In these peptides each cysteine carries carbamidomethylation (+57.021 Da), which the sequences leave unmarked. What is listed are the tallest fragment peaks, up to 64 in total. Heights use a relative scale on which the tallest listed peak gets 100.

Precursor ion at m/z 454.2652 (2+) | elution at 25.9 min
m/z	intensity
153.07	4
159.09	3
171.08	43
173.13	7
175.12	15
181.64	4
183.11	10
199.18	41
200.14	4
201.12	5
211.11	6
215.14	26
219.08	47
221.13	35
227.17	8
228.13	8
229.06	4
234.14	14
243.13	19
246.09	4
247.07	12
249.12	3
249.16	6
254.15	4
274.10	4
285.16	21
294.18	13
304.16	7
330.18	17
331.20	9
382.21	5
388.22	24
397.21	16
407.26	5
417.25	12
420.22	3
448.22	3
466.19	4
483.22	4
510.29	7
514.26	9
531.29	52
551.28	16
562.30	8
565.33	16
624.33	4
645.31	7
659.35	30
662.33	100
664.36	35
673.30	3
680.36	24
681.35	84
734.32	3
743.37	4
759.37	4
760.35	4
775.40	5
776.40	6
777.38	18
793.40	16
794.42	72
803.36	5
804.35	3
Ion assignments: a2 199.18, b2 227.17, y2 234.14, y3 397.21, y4 510.29, y5 624.33, y6 681.35
Proposed peptide: ILGNLYSK - 98%
Modifications: none; Formula: C42H70N10O12; Calculated mass: 906.5175 Da; Bonds covered: 5 of 7; Taxon: Saccharomyces cerevisiae

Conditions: The sample comes from Saccharomyces cerevisiae. Experimental condition: strain: BY4741; material: isolated vacuoles; genotype: vps35 deletion; time: stationary phase. Digestion of the proteins employed trypsin. Instrument: Orbitrap Eclipse, HCD.